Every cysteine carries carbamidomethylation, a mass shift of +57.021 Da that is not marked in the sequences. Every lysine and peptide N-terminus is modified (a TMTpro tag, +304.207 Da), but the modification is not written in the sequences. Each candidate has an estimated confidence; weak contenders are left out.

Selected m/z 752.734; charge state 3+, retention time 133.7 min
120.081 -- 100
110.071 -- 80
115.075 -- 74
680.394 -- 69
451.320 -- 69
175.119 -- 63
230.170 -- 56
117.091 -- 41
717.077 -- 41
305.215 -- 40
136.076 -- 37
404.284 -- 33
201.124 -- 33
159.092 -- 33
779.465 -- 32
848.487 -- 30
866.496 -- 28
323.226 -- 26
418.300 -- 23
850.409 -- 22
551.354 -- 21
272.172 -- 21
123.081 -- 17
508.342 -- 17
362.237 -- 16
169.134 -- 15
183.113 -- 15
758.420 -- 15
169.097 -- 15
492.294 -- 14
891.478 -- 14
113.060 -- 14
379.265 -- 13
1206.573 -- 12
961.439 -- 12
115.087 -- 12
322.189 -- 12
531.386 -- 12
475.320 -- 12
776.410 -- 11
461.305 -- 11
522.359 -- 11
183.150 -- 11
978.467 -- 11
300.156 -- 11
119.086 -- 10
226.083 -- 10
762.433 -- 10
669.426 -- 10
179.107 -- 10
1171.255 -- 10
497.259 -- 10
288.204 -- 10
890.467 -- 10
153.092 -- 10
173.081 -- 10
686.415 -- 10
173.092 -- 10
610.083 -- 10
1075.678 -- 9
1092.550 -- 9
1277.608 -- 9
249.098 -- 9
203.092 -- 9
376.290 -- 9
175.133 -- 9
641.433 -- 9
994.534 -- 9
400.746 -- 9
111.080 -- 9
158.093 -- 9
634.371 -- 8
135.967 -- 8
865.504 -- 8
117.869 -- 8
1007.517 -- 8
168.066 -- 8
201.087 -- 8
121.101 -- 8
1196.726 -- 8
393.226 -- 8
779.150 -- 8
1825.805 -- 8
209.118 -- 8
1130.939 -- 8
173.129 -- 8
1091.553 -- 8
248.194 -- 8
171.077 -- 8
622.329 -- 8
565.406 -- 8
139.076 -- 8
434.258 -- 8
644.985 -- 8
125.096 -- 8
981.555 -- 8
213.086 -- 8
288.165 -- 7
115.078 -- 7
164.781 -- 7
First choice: VFEVSLADLQNDEVAFR, very strong
Mods: only the fixed ones
Elemental formula: C95[13C]7H159N23[15N]2O32
Theoretical neutral mass: 2255.1759 Da
Matched intensity: 32%
Protein: Small ribosomal subunit protein eS1 (RPS3A, P61247)
Location: 66-82
Observed mass: 2255.180 Da
Residues the ladder does not order: N11-E13
Peak identities: 175.119 y1 | 322.189 y2 | 393.226 y3 | 492.294 y4 | 850.409 y7 | 978.467 y8 | 1091.553 y9 | 1206.573 y10 | 1277.608 y11 | 404.284 b1 | 551.354 b2 | 680.394 b3 | 779.465 b4 | 866.496 b5 | 158.093 y1-NH3 | 961.439 y8-NH3 | 848.487 b5-H2O | 376.290 a1 | 300.156 int(LAD) | 120.081 imm. F | 305.215 cleaved tag | 1092.550 y9 isotope

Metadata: The sample was prepared from Homo sapiens. Digestion enzyme: trypsin. The mass spectrometer used was Orbitrap Exploris 480, with HCD as the fragmentation method.